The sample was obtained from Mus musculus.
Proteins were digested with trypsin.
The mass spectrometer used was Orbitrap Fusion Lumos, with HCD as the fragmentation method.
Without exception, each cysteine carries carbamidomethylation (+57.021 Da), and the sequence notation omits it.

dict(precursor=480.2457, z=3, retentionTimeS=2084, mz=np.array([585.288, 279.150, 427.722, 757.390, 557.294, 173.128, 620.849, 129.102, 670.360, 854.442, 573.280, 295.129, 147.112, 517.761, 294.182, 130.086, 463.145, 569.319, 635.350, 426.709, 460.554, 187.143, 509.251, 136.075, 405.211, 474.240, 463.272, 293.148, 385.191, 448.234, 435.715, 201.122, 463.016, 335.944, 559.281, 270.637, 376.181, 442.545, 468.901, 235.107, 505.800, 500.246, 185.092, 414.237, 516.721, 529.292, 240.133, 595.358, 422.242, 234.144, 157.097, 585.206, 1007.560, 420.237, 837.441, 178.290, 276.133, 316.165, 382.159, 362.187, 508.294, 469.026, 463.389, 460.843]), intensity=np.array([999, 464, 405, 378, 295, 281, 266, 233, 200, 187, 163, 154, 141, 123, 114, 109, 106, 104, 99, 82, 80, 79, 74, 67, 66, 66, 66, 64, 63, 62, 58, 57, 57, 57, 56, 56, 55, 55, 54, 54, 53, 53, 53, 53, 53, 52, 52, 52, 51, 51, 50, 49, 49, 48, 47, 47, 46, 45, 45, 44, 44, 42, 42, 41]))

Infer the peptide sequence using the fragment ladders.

The neutral mass is 1437.715 Da for the 3+ precursor at m/z 480.2457.

Beginning at water plus a proton (19.018), read the y ions from the C-terminus:
y1 147.112: +128.094 = K
y2 294.182: +147.070 = F
y3 422.242: +128.060 = Q
y4 569.319: +147.077 = F
y5 670.360: +101.041 = T
y6 757.390: +87.030 = S
y7 854.442: +97.052 = P
Delta (MH+ - last y): 584.28 = a gap that this step does not resolve

Reading the b ions from the N-terminus, with a proton (1.007) as the start:
b 448.234: +447.227 = a gap that this step does not resolve
b 585.288: +137.054 = H

Result: [447.227 Da]HPSTFQFK, incomplete where a mass is shown.

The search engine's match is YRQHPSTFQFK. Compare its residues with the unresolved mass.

447.227 Da is YRQ, whose residues add up to 447.223.
Whole peptide: calculated 1437.715 Da, measured 1437.715.

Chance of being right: 0.99
Ions assigned:
129.10	y1-H2O
130.09	y1-NH3
136.08	imm Y
147.11	y1
157.10	int(PS-CO)
185.09	int(PS)
276.13	int(FQ)
293.15	b4^2
294.18	y2
376.18	b6-H2O^2
385.19	b6^2
405.21	y3-NH3
420.24	a3
422.24	y3
426.71	b7-H2O^2
427.72	y7^2
435.72	b7^2
448.23	b3
474.24	prec-H2O^3
500.25	b8-H2O^2
509.25	b8^2
557.29	a4
569.32	y4
573.28	b9^2
585.29	b4
670.36	y5
757.39	y6
854.44	y7